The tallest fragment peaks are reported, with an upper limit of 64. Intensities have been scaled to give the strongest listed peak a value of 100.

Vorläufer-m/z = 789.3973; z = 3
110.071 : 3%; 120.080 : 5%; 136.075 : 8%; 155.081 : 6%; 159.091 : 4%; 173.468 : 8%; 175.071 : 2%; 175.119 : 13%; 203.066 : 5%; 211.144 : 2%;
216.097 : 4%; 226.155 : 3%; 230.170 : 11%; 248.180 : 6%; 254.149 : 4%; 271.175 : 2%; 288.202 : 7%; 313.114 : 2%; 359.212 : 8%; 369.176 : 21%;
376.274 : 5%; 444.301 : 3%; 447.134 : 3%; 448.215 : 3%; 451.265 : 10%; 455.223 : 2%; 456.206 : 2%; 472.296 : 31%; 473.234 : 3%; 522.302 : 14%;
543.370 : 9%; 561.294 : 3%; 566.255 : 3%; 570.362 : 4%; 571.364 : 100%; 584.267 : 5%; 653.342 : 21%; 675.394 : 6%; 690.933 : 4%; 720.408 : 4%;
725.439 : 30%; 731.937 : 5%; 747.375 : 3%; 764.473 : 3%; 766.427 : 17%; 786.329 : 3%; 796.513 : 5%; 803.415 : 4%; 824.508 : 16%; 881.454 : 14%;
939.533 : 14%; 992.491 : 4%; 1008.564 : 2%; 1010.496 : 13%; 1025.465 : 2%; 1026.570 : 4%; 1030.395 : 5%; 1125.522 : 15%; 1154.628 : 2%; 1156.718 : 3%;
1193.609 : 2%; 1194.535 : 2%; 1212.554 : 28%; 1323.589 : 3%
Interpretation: [TMT6plex]-ELVPGVDSQSDEDIMAYLR
Certainty: firm, 99%
PTMs: a TMT 6/10/11-plex tag on the N-terminus
Theoretical neutral mass: 2365.1674 Da
Error: +1.1 ppm
Matched intensity: 82%
Source protein: Glucose-methanol-choline oxidoreductase N-terminal domain-containing protein (CTHT_0047270, G0S9V1)
Protein positions: 533-551
Species: Chaetomium thermophilum
Order not shown by the fragments: P4-G5
Explained peaks: 136.075 = imm. Y | 155.081 = int(PG) | 175.071 = int(DS-CO) | 175.119 = y1+ | 203.066 = int(DS) | 216.097 = int(SQ) | 230.170 = whole tag | 254.149 = int(VPG) | 271.175 = y2-NH3+ | 288.202 = y2+ | 359.212 = b1+ | 369.176 = int(PGVD) | 444.301 = a2+ | 447.134 = int(SDED) | 451.265 = y3+ | 456.206 = int(PGVDS) | 472.296 = b2+ | 522.302 = y4+ | 543.370 = a3+ | 571.364 = b3+ | 584.267 = int(PGVDSQ) | 653.342 = y5+ | 725.439 = b5+ | 766.427 = y6+ | 796.513 = a6+ | 824.508 = b6+ | 881.454 = y7+ | 939.533 = b7+ | 992.491 = y8-H2O+ | 1010.496 = y8+ | 1026.570 = b8+ | 1125.522 = y9+ | 1154.628 = b9+ | 1194.535 = y10-H2O+ | 1212.554 = y10+ | 1323.589 = y11-NH3+

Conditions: The sample comes from Thermochaetoides thermophila. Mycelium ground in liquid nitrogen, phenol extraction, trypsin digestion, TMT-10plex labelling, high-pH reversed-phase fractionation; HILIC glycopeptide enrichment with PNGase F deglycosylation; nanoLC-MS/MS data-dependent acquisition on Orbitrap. The sample: strain: CGMCC 3.17990; material: mycelium; medium: CCM medium; time: 3 days growth; temperature: 30, 50 and 55 °C mixed in one TMT set; fraction: 8. Digestion: trypsin. Instrument: Q Exactive Plus (fragmentation by HCD).